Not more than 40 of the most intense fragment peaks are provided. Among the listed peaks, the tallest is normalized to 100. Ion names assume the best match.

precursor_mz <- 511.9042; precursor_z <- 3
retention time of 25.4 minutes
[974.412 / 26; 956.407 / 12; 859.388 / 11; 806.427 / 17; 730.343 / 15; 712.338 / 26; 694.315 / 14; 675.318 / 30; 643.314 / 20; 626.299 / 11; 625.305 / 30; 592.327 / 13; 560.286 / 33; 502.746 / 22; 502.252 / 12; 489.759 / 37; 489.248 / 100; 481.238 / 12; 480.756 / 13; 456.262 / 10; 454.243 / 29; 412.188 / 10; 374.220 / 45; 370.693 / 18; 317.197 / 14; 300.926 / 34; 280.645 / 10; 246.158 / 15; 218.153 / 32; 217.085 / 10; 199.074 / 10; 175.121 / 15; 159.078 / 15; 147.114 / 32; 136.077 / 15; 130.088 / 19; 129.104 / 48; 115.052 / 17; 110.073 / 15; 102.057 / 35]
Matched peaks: 489.248 -> y5 | 374.220 -> y4 | 102.057 -> a1 | 560.286 -> y6 | 675.318 -> y7 | 625.305 -> b5-H2O | 712.338 -> b6-H2O | 974.412 -> b8 | 643.314 -> b5 | 246.158 -> y2 | 175.121 -> y1 | 730.343 -> b6 | 317.197 -> y3 | 694.315 -> y13-NH3²⁺ | 956.407 -> b8-H2O | 859.388 -> b7 | 280.645 -> y6²⁺ | 217.085 -> int. SE | 199.074 -> int. SE-H2O
Leading candidate: EERLDSEDAN[Deamidated]GAAR
Match probability: 0.99
PTMs: deamidation on N10
Formula: C59H96N20O28
Mass error: +13.3 ppm
Matched intensity: 52%
Cleavages seen: 9 of 13
Source protein: PepSY domain-containing protein (RAK27_13090, A0AAW9JVG5)
Residues: 126-139
Species: Carnobacterium maltaromaticum

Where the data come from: Conditions of this sample: material: bacterial cells; medium: meat simulation medium; time: exponential growth phase. Proteins were cut into peptides with trypsin. Fragmentation: HCD; instrument: Q Exactive HF-X.